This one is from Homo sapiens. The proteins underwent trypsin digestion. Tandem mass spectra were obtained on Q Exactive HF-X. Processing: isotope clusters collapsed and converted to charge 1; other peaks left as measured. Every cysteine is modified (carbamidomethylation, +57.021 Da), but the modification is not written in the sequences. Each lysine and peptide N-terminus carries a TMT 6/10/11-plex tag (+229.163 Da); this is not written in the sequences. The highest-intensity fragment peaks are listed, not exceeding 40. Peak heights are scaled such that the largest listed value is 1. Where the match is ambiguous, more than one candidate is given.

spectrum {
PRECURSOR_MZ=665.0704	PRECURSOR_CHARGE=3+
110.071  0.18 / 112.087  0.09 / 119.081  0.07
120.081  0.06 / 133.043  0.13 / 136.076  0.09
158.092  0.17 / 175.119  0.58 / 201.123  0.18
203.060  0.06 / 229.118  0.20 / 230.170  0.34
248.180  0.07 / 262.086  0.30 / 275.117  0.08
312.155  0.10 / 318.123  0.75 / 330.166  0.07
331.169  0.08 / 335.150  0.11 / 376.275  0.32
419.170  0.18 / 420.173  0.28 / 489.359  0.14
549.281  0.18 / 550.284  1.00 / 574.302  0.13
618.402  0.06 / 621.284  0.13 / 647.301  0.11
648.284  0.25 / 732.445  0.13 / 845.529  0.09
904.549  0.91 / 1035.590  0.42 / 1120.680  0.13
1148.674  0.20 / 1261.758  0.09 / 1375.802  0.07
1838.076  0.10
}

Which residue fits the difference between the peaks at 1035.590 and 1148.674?
The gap equals 113.084 and corresponds to leucine or isoleucine (L/I), which has a residue mass of 113.084.

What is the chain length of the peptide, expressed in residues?
The peptide is 11 residues long.

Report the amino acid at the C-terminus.
K, lysine.

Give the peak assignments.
{"376.275": "y1", "489.359": "y2", "618.402": "y3", "732.445": "y4", "845.529": "y5", "904.549": "b4", "1035.590": "b5", "1148.674": "b6", "1261.758": "b7", "1375.802": "b8", "1120.680": "a6", "230.170": "cleaved tag"}

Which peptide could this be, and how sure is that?
KTTDMILNEIK
Reliability: 99%

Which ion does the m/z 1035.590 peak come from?
mz=1035.590; ion=b5; description=the first 5 residues (KTTDM), charge 1+